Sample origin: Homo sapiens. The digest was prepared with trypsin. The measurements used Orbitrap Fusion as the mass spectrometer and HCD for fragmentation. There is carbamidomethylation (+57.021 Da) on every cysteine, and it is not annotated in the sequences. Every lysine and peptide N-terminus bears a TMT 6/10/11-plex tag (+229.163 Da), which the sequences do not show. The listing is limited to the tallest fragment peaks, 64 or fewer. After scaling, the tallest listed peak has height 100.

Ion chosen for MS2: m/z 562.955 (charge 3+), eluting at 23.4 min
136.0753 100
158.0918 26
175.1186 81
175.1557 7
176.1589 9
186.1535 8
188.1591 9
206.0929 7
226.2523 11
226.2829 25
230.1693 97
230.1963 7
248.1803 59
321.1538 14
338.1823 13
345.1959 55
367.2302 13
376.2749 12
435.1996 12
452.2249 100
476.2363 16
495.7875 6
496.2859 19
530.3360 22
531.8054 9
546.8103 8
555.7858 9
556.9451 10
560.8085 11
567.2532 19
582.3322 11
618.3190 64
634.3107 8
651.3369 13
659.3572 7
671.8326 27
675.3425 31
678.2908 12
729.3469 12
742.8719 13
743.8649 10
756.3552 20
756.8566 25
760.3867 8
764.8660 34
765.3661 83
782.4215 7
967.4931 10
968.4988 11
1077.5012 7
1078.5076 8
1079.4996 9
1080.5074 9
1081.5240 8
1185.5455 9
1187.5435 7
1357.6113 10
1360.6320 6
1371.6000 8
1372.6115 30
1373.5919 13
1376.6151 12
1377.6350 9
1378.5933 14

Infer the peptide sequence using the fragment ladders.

Precursor record: m/z 562.955 | charge 3+ | neutral mass 1685.843 Da.

y series from the C-terminal end, starting value H2O + H+ (19.018):
y1 175.1186: +156.1008 = R
y2 338.1823: +163.0637 = Y
y3 452.2249: +114.0426 = N
y4 567.2532: +115.0283 = D
What is left from the last y ion to MH+: 1119.60 = a gap, not read here

For the b series, read from the N-terminus and start from a proton (1.007):
b1 345.1959: +344.1886 = D with the terminal +229.16
b2 476.2363: +131.0404 = M
b4 634.3107: +158.0744 = a gap that may be A + S, or G + T (this step gives no order)

Across the two ladders, b 634.3107 to the complement of y 567.2532: 486.29 = a gap that may be E + K(+229.16) (this step gives no order)

What the steps support is DM[gap 158.0744][gap 486.29]DNYR; they leave the rest open.

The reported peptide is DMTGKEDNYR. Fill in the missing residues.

158.0744 = TG (calculated 158.069)
486.29 = K(+229.16)E (calculated 486.300)
Whole peptide: calculated 1685.845 Da, measured 1685.843.

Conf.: almost certain, 99%
Fragment ions: 175.1186 -> y1, 338.1823 -> y2, 452.2249 -> y3, 567.2532 -> y4, 555.7858 -> y7^2+, 671.8326 -> y9^2+, 345.1959 -> b1, 476.2363 -> b2, 634.3107 -> b4, 496.2859 -> b5^2+, 560.8085 -> b6^2+, 618.3190 -> b7^2+, 675.3425 -> b8^2+, 158.0918 -> y1-17, 321.1538 -> y2-17, 435.1996 -> y3-17, 678.2908 -> y5-18, 556.9451 -> precursor-18^3+, 659.3572 -> internal GKED, 136.0753 -> imm(Y), 230.1693 -> intact tag